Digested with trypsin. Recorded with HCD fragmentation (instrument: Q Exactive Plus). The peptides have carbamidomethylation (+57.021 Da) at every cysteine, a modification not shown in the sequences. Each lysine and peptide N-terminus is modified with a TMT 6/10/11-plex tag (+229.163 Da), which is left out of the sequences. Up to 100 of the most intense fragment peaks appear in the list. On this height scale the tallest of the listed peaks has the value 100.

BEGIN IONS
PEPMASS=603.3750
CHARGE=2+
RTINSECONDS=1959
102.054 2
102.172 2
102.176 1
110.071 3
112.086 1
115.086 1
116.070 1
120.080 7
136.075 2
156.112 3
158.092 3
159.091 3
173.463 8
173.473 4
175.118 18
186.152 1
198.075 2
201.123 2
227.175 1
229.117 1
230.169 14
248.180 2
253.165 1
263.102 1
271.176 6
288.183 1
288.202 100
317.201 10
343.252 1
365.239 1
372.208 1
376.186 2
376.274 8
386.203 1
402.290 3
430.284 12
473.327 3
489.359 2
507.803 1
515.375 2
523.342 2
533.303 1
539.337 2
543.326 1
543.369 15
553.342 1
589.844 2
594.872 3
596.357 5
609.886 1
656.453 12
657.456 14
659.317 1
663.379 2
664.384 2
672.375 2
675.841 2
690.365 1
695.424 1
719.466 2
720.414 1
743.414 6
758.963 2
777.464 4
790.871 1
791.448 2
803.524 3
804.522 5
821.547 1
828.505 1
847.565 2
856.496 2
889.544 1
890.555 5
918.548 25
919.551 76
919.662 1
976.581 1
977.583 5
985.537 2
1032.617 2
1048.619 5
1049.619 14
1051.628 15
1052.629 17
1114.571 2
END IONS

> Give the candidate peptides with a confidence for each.
1. SIILFDLR (99%)

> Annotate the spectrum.
Imm-R-NH3 112.09
Imm-F 120.08
y1-NH3 158.09
y1 175.12
int. DL-CO 201.12
int. II 227.18
int. DL 229.12
cleaved tag 230.17
int. FD 263.10
y2-NH3 271.18
y2 288.20
b1 317.20
int. LFD 376.19
y3-NH3 386.20
a2 402.29
b2 430.28
a3 515.38
b3 543.37
b4 656.45
y5 663.38
b5 803.52
y7 889.54
a6 890.56
b6 918.55
Another precursor seems to contribute: ALEEALEEVGYK, 3+, precursor 603.67. Ions: y1 376.27, y2 539.34, y3 596.36, b4 672.38, y4 695.42, b5 743.41, b6 856.50, b7 985.54, b8 1114.57